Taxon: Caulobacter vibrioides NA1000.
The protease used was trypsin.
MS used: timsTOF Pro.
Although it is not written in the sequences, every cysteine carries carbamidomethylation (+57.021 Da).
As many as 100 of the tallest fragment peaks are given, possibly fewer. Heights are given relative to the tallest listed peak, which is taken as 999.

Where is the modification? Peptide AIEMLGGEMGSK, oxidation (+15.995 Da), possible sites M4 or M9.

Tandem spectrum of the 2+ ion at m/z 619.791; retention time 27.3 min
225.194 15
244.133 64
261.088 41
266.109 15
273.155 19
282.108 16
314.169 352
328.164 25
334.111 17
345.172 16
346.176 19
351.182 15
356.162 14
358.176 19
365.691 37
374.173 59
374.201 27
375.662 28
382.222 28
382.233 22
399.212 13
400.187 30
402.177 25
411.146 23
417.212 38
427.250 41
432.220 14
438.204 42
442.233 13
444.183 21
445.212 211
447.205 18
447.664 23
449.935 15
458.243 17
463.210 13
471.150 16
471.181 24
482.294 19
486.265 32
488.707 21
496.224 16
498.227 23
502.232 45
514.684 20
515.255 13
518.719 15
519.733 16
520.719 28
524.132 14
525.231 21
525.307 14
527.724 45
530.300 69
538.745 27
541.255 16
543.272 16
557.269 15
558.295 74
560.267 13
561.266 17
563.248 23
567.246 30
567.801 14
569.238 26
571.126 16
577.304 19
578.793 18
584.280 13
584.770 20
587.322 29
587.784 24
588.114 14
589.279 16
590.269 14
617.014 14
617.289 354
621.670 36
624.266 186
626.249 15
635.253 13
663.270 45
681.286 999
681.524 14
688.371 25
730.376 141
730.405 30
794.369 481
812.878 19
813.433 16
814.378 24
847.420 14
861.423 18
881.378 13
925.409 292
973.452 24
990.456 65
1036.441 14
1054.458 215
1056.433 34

Checked against b4+ at 445.212, y7+ at 681.286 and y8+ at 794.369: M9 fits, no fit for M4. The peptide is AIEMLGGEM(+15.99)GSK, with the modification on M9.

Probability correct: 99%
Peak annotations:
261.088  int(EM)
273.155  y3-H2O+
314.169  b3+
356.162  int(IEM-H2O)
374.173  int(IEM)
374.201  y4-CH4SO+
438.204  y4+
445.212  b4+
463.210  y9++
518.719  y10-H2O++
527.724  y10++
530.300  a5+
558.295  b5+
560.267  y6-CH4SO+
567.246  y5+
584.280  y11++
617.289  y7-CH4SO+
624.266  y6+
663.270  y7-H2O+
681.286  y7+
730.376  y8-CH4SO+
794.369  y8+
925.409  y9+
990.456  y10-CH4SO+
1036.441  y10-H2O+
1054.458  y10+